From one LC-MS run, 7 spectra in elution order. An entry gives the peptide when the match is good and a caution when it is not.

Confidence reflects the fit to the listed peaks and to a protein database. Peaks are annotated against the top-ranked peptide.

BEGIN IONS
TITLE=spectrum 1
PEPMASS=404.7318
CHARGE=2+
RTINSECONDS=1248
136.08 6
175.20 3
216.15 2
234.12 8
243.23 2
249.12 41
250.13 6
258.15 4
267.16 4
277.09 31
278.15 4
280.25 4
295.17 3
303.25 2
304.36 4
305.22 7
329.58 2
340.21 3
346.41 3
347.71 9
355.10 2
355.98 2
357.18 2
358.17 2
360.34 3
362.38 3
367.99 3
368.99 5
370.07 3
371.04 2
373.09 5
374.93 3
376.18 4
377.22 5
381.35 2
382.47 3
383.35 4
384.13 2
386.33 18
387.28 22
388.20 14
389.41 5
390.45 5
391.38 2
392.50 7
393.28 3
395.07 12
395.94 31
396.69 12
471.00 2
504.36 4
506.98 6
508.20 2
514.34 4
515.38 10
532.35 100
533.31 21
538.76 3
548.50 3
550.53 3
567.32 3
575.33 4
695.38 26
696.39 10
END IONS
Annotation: no assignments
Best match: no confident match

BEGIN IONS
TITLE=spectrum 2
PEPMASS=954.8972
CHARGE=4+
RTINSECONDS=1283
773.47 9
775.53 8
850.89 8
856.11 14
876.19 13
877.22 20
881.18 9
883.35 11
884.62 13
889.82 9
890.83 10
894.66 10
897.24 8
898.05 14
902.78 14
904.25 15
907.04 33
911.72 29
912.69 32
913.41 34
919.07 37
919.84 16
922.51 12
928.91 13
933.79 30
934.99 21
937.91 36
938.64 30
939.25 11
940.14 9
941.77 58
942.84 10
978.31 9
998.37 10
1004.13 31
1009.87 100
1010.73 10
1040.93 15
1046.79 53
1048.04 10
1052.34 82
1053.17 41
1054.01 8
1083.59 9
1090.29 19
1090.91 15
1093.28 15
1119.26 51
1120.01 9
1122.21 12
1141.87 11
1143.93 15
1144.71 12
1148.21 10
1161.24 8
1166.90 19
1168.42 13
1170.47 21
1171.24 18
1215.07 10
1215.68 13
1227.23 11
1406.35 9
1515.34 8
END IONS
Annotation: no assignments
Best match: no confident match

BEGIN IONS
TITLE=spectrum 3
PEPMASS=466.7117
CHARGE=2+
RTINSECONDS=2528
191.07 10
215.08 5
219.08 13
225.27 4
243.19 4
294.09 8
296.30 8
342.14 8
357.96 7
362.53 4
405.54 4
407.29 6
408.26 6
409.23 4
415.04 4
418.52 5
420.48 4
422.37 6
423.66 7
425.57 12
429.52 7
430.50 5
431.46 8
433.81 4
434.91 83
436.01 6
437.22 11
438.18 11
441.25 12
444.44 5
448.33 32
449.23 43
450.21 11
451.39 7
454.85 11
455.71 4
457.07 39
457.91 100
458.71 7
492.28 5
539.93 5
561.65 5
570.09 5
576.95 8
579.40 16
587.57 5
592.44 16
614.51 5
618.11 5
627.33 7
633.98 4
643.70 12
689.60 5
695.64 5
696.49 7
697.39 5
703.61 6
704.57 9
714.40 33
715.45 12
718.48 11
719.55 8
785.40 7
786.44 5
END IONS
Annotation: {"294.09": "y2 +FK", "441.25": "y3 +F", "627.33": "y5 +AD", "714.40": "y6 +S", "785.40": "y7 +A", "219.08": "b2 +M(+15.99)A", "492.28": "b5 +SAD", "191.07": "a2", "457.91": "precursor-H2O^2", "715.45": "y6 isotope"}
Best match: M(+15.99)ASADFFK
How sure: 75%

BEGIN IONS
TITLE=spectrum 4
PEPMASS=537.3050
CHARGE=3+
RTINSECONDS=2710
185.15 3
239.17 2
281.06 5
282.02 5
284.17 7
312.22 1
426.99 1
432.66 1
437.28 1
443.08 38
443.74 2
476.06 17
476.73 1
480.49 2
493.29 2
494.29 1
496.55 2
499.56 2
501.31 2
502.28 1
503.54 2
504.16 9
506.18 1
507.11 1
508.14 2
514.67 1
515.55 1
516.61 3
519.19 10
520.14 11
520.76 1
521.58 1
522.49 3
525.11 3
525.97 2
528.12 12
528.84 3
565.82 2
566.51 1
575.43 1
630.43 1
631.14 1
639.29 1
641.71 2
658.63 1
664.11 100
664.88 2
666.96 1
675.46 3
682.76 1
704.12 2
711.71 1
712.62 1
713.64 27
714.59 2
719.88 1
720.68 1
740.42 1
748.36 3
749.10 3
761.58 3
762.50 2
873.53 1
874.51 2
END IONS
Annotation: {"675.46": "y6", "516.61": "y9^2 +VEQ", "565.82": "y10^2 +V", "664.11": "y12^2 +PV", "443.08": "y12^3", "713.64": "y13^2 +V", "476.06": "y13^3", "185.15": "b2 +AL", "284.17": "b3 +V", "519.19": "b10^2"}
Best match: ALVPVVVEQTGRGER
How sure: 30%

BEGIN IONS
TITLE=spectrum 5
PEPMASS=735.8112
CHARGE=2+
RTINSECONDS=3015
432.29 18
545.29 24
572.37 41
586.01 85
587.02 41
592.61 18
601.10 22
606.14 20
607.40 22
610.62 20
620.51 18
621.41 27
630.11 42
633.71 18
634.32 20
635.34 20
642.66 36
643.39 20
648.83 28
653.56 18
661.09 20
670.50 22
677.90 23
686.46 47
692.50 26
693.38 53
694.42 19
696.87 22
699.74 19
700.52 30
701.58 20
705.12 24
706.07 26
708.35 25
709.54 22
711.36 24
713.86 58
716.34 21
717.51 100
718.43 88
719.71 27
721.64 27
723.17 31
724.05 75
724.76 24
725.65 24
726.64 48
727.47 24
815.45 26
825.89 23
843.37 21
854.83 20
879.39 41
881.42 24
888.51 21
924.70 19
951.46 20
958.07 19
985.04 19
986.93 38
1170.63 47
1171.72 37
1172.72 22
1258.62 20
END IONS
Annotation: no assignments
Best match: no reliable match

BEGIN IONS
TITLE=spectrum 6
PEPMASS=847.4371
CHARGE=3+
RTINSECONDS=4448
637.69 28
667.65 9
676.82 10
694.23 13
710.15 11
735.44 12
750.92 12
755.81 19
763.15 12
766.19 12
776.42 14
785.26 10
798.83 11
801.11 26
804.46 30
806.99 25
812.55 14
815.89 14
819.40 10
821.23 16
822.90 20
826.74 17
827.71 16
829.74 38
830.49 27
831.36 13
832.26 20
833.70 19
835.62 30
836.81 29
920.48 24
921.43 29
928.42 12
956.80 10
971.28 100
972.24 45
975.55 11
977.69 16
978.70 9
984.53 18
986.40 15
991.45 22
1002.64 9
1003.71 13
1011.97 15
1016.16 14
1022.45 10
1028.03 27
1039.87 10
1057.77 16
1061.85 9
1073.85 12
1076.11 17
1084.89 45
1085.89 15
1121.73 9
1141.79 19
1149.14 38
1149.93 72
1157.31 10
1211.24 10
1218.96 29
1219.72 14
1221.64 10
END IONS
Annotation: {"920.48": "y17^2", "971.28": "y18^2 +T", "1084.89": "y20^2 +NI", "1149.14": "y21^2 +E", "928.42": "b8"}
Best match: NEENITNILLLGTDARPGEEVSR
How sure: 90%
Formula: C106H178N32O40

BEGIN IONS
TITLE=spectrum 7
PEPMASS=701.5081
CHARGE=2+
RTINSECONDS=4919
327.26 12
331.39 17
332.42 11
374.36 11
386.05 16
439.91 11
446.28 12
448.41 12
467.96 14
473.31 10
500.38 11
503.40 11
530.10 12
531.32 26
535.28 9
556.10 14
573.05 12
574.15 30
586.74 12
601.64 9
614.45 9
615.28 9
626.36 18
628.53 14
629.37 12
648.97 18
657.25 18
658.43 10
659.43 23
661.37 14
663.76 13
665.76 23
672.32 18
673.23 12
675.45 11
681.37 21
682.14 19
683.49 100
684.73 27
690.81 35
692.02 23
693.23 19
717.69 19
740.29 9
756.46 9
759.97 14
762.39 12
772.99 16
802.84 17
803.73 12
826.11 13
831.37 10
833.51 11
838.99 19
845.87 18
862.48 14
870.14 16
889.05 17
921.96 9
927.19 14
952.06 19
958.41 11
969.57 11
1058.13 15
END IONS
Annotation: no assignments
Best match: unassigned

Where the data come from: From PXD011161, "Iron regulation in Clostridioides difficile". The origin of the sample is Clostridioides difficile 050-P50-2011. The study examines how Clostridioides difficile adapts to iron limitation and what role the ferric uptake regulator Fur plays, using transcriptomics, proteomics and metabolomics. Wild type and a fur mutant were grown in minimal medium with low (0.2 µM) or high (15 µM) iron and harvested in exponential phase. The sample: material: cells (cytoplasmic proteome); genotype: wild type; treatment: low iron; dose: 0.2 µM iron; time: exponential growth phase; medium: Clostridium difficile minimal medium (CDMM). The digesting enzyme was trypsin. These are CID spectra acquired on LTQ Orbitrap Elite. Fragment masses are of low resolution, good to about 0.5 m/z.